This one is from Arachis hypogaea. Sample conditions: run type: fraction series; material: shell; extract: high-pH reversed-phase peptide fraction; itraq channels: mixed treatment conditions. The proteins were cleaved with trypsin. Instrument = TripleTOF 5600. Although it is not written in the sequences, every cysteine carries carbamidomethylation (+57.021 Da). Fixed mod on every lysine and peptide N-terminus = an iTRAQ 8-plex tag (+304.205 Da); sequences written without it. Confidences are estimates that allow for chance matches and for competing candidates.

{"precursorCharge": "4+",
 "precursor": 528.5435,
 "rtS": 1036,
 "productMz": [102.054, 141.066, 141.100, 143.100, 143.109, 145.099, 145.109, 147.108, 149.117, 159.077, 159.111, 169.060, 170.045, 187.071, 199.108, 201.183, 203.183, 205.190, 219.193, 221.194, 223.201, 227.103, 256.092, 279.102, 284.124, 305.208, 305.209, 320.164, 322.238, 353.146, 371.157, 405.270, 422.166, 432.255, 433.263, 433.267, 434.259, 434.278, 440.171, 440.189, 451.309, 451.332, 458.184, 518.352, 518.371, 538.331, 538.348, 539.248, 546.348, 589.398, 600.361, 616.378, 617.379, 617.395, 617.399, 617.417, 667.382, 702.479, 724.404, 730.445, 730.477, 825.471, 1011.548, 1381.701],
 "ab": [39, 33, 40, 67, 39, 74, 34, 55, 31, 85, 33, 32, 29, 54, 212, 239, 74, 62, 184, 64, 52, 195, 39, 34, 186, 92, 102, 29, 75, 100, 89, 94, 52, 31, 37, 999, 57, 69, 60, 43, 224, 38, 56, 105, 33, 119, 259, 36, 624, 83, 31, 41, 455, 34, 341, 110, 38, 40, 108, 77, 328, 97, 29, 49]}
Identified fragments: b1+ at 433.27, b2+ at 546.35, b4+ at 730.48, y2+ at 538.35, y1+ at 451.31, PE-CO internal at 199.11, PE internal at 227.10, PEG internal at 284.12, y4+ at 724.40, a2+ at 518.35, cleaved tag at 305.21, y5+ at 825.47, a1+ at 405.27, PEGS internal at 371.16, TG internal at 159.08, a3+ at 589.40, y1-NH3+ at 434.28, PEGSS internal at 458.18, EG internal at 187.07, y11+ at 1381.70, a4+ at 702.48, imm(E) at 102.05, y3+ at 667.38, b3+ at 617.40, TG-H2O internal at 141.07, EG-H2O internal at 169.06, b3-NH3+ at 600.36, y7+ at 1011.55
Call: QLALPEGSSVTGESK
Assignment confidence: 0.99
PTMs: only the fixed ones | Elemental formula: C77[13C]14H155N23[15N]2O31 | Monoisotopic mass: 2110.1731 Da | Error: -13.4 ppm | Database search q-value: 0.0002 | Precursor neutral mass: 2110.145 Da | Residues the ladder does not order: P5-S8, S9-V10